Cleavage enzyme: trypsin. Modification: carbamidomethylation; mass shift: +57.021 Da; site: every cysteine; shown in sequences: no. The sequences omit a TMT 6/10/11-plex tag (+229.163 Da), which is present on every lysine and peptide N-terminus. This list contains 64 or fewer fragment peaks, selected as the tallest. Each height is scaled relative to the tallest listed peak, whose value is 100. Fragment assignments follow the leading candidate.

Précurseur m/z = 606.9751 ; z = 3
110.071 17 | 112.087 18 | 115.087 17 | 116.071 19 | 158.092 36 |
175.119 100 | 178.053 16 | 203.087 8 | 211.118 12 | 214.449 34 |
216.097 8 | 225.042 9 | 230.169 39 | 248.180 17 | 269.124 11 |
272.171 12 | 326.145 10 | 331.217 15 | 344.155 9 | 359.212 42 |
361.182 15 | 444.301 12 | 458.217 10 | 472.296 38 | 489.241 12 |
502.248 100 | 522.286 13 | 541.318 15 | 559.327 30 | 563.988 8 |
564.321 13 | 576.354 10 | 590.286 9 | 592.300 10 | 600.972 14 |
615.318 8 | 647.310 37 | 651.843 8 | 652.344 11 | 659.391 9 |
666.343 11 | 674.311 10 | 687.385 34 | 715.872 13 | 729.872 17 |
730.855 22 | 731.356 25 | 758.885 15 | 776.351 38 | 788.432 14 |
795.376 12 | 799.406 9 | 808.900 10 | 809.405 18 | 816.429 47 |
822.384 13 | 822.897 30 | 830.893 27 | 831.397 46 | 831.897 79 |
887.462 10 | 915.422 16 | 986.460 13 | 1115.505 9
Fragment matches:
112.087,Imm-R-NH3
158.092,y1-NH3
175.119,y1
216.097,internal SQ
230.169,whole tag
331.217,a1
344.155,y3-NH3
359.212,b1
361.182,y3
444.301,a2
458.217,y8-NH3++
472.296,b2
489.241,y4
502.248,y9++
522.286,b7++
541.318,b3-H2O
559.327,b3
590.286,y5
600.972,prec-H2O+++
615.318,b9++
647.310,y6
659.391,a4
674.311,y12++
687.385,b4
729.872,b11++
730.855,y13++
731.356,y13++ isotope
776.351,y7
788.432,a5
799.406,b5-NH3
816.429,b5
822.897,b13++
887.462,b6
915.422,y8-NH3
986.460,y9-NH3
1115.505,y10-NH3
Leading candidate: EISQEAREGTQGER (prob. 99%)
Elemental formula: C70[13C]4H124N23[15N]O29; Calculated monoisotopic mass: 1817.9071 Da; Error: -2.0 ppm; Intensity explained: 65%; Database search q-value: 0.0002; Taxon: Homo sapiens; Observed mass: 1817.903 Da